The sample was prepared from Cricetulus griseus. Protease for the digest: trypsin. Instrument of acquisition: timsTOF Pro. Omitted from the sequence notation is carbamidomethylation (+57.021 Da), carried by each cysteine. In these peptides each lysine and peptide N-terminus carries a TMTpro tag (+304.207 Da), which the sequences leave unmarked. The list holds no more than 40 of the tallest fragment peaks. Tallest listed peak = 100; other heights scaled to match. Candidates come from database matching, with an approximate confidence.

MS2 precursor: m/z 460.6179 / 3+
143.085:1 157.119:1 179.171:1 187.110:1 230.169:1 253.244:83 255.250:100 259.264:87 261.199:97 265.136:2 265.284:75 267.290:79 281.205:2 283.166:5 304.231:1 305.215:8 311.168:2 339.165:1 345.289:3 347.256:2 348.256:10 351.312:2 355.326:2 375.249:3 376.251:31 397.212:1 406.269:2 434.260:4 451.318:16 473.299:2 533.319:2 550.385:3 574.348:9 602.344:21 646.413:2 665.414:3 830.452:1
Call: APELDVK
Conf.: 90%
Elemental formula: C50[13C]14H108N10[15N]4O18
Calculated monoisotopic mass: 1378.8317 Da
Mass error: +0.1 ppm
Explained intensity: 16%
From protein: Neuroblast differentiation-associated protein AHNAK isoform X20 (Ahnak, A0A9J7GVT0)
Species: Cricetulus griseus
Order not fixed by the main ion series: none
Assignments: {"b1+": 376.251, "b3+": 602.344, "y1+": 451.318, "a1+": 348.256, "a3+": 574.348, "intact tag": 305.215, "y2+": 550.385, "y3+": 665.414, "b2+": 473.299, "b5+": 830.452}